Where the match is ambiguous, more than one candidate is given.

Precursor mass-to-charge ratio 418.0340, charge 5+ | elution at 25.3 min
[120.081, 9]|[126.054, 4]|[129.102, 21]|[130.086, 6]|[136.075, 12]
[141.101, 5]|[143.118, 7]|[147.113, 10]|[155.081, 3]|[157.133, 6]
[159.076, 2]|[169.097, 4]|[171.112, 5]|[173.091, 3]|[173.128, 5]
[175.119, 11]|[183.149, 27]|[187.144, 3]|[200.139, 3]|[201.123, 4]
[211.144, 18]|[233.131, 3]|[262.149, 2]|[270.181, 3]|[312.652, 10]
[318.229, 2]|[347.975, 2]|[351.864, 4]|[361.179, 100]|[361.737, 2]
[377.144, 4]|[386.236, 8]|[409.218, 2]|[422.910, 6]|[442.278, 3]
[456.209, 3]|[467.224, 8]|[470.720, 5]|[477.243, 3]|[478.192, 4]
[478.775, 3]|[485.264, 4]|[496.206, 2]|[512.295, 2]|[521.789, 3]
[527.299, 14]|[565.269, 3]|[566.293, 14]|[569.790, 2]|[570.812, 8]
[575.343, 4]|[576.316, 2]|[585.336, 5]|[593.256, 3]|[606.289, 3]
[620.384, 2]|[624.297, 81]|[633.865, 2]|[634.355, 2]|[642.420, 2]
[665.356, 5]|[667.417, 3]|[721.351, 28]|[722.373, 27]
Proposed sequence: NLHEALAAPAESSKPKPGIR
Assignment confidence: 90%
Next best: none close
PTMs: none; Source protein: Protein METHYLENE BLUE SENSITIVITY 2 (MBS2, Q9FFD8); Order not fixed by the main ion series: N1-A5, L6-A8, A10-K14, P15-K16, P17-I19
Peaks accounted for: y1 at 175.119; y4 at 442.278; y6 at 667.417; y11^2+ at 585.336; y12^2+ at 633.865; y12^3+ at 422.910; b5 at 565.269; a2 at 200.139

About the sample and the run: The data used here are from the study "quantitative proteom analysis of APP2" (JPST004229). Source species: Arabidopsis thaliana. The sample was digested using trypsin. Recorded with HCD fragmentation (instrument: Orbitrap Exploris 480).